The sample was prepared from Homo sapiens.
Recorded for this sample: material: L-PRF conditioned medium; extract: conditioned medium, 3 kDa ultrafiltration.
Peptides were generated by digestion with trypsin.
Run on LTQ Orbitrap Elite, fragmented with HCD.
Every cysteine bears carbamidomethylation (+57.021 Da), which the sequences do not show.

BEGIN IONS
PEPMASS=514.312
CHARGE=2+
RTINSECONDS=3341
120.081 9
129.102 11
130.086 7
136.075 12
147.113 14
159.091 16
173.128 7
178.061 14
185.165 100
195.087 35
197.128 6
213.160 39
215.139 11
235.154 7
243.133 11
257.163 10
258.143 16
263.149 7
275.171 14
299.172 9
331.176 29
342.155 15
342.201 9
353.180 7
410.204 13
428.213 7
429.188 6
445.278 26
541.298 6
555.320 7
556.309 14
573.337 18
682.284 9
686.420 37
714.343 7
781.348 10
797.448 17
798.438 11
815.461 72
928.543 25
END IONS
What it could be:
1. VLELQGLQK (prob. 99%)
Molecular formula: C46H82N12O14
Monoisotopic mass: 1026.6073 Da
Intensity explained: 67%
Backbone bonds with an ion: 7 of 8
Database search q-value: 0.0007
Peptide ends: one end was not made by the enzyme
Peak identities:
| m/z | ion |
|---|---|
| 129.10 | y1-18 |
| 130.09 | y1-17 |
| 147.11 | y1 |
| 185.17 | a2 |
| 213.16 | b2 |
| 215.14 | internal LE-28 |
| 243.13 | internal LE |
| 258.14 | y2-17 |
| 275.17 | y2 |
| 299.17 | internal LQG |
| 342.20 | b3 |
| 428.21 | internal ELQG |
| 445.28 | y4 |
| 556.31 | y5-17 |
| 573.34 | y5 |
| 686.42 | y6 |
| 797.45 | y7-18 |
| 798.44 | y7-17 |
| 815.46 | y7 |
| 928.54 | y8 |